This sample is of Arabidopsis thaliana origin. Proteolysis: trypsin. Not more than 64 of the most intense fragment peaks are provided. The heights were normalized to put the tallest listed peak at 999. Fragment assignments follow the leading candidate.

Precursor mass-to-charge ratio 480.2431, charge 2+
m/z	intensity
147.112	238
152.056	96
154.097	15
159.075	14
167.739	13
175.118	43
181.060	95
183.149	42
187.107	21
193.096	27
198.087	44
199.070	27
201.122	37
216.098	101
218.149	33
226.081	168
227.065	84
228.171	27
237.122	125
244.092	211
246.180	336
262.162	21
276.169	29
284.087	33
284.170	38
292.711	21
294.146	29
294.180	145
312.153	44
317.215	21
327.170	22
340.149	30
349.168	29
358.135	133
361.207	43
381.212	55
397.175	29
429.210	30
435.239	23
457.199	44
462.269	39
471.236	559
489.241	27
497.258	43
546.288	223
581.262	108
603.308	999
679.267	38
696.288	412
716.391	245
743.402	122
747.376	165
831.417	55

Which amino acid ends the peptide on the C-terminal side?
Lysine (K)

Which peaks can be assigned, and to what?
147.112  y1
246.180  y2
361.207  y3
546.288  y5
603.308  y6
716.391  y7
831.417  y8
244.092  b2
228.171  y2-H2O
226.081  b2-H2O
227.065  b2-NH3
340.149  b3-NH3
397.175  b4-NH3
581.262  b6-H2O
696.288  b7-H2O
216.098  a2
471.236  p-H2O^2
358.135  int GGQD

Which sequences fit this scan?
QDIGGQDVK
Assignment confidence: high

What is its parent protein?
Chaperone protein dnaJ GFA2, mitochondrial (GFA2, Q8GWW8), residues 204 to 212 (shared; other genes: 1).

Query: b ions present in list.
b2.

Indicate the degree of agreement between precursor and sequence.
Calculated m/z: 480.2433; error: -0.3 ppm.

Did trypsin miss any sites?
None were missed.